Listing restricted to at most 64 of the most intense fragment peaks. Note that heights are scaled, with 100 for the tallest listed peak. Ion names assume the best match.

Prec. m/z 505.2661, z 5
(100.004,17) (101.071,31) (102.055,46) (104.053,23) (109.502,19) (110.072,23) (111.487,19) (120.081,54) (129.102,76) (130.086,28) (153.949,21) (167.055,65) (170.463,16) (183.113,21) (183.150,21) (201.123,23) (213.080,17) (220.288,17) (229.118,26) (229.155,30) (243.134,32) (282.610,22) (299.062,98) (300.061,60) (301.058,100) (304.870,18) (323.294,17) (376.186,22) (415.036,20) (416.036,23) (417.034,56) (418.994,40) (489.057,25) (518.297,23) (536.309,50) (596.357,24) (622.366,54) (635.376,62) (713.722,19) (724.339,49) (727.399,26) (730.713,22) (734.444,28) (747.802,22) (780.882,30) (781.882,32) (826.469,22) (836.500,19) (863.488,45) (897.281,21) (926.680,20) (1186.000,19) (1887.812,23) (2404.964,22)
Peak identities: y4 at 536.309, y5 +V at 635.376, y6 +V at 734.444, y7 +E at 863.488, b13(2+) at 724.339, b14(2+) +L at 780.882, y1-18 at 129.102, y1-17 at 130.086, y4-18 at 518.297, int VEF at 376.186, Imm-Q at 101.071, Imm-E at 102.055, Imm-F at 120.081
Putative peptide: FKDVAGADEEKQELVEVVEFLK [good, 90%]
Mods: none | Formula: C114H180N26O38 | Monoisotopic mass: 2521.2952 Da | Mass error: -0.4 ppm | Explained intensity: 31% | Bonds covered: 6 of 21 | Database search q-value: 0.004 | Source protein: ATP-dependent zinc metalloprotease FtsH (ftsH, P37476) | Protein positions: 160-181

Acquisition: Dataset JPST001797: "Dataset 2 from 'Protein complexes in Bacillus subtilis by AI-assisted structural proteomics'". Species: Bacillus subtilis subsp. subtilis str. 168. Sample details: strain: 168; material: cell debris (insoluble fraction); treatment: in-cell crosslinking with DSSO; fraction: SCX 10. The digest was prepared with trypsin. MS instrument: Q Exactive HF.